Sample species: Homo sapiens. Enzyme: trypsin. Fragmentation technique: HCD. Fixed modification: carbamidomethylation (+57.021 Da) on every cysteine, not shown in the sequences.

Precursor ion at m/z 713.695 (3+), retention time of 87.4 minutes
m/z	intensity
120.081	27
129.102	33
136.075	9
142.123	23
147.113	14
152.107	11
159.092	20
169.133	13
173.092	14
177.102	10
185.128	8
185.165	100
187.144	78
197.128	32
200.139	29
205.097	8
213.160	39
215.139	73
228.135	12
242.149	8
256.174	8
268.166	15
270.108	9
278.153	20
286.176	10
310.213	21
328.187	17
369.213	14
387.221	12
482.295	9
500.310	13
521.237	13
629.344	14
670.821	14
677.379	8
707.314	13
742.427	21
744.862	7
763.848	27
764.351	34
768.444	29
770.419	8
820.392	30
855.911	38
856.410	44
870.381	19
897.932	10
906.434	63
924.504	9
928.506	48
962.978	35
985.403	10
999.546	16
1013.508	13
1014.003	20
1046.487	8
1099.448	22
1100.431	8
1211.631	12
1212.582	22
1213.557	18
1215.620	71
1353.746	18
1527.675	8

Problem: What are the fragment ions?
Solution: 147.113 -> y1, 278.153 -> y2, 521.237 -> y4, 707.314 -> y5, 870.381 -> y6, 985.403 -> y7, 1099.448 -> y8, 670.821 -> y10^2+, 763.848 -> y12^2+, 820.392 -> y13^2+, 855.911 -> y14^2+, 906.434 -> y15^2+, 962.978 -> y16^2+, 1013.508 -> y17^2+, 215.139 -> b2, 500.310 -> b5, 129.102 -> y1-H2O, 897.932 -> y15-NH3^2+, 197.128 -> b2-H2O, 310.213 -> b3-H2O, 482.295 -> b5-H2O, 187.144 -> a2, 173.092 -> int(TA), 185.128 -> int(AL), 200.139 -> int(LN-CO), 228.135 -> int(LN), 242.149 -> int(ALG), 268.166 -> int(ITA-H2O), 286.176 -> int(ITA), 387.221 -> int(TITA), 136.075 -> immonium Y, 159.092 -> immonium W, 764.351 -> y12^2+ isotope, 856.410 -> y14^2+ isotope, 1014.003 -> y17^2+ isotope

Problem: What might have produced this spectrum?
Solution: LTITALGEKLNDYWNEMK
ID confidence: 90%

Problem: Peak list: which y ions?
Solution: y1, y2, y4, y5, y6, y7, y8, y10, y12, y13, y14, y15, y16 and y17.

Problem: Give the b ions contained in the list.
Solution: b2 and b5.

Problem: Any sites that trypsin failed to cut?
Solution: 1 (after K9).